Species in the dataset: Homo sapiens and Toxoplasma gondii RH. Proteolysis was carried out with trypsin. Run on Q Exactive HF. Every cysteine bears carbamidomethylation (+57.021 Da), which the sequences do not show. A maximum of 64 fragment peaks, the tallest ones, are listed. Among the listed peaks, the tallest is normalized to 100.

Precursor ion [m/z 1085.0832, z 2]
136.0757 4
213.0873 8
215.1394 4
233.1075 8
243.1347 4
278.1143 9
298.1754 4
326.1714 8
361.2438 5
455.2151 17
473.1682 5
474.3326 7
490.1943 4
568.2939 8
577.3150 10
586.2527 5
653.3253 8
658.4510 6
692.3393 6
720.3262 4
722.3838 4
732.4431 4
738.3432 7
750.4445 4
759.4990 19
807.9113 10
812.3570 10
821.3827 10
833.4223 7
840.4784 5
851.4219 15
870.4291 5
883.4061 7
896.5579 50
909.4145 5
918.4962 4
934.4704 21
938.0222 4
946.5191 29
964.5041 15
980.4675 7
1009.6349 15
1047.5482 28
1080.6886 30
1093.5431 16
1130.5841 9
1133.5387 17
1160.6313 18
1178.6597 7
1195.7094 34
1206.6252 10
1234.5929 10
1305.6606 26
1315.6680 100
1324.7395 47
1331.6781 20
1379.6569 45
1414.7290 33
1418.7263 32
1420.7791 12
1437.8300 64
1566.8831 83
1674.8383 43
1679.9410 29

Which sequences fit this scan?
YNPDIELEDAIHTAILTLK
Match confidence: confident, 99%
Not ruled out: none found

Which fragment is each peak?
- 136.0757: imm(Y)
- 213.0873: int PD
- 215.1394: int LT
- 278.1143: b2+
- 326.1714: int PDI
- 361.2438: y3+
- 455.2151: int PDIE
- 473.1682: b4-NH3+
- 474.3326: y4+
- 490.1943: b4+
- 586.2527: b5-NH3+
- 658.4510: y6+
- 759.4990: y7+
- 840.4784: y15++
- 896.5579: y8+
- 938.0222: y17-NH3++
- 946.5191: y17++
- 1009.6349: y9+
- 1080.6886: y10+
- 1178.6597: y11-NH3+
- 1195.7094: y11+
- 1324.7395: y12+
- 1420.7791: y13-NH3+
- 1437.8300: y13+
- 1566.8831: y14+
- 1679.9410: y15+
Looks chimeric with: ELVSPYVGQM[+15.9949]LLEDMLTGR (2+, m/z 1084.05): b2+ 243.1347, y5+ 577.3150, y6+ 692.3393, y7+ 821.3827, y8+ 934.4704, y9+ 1047.5482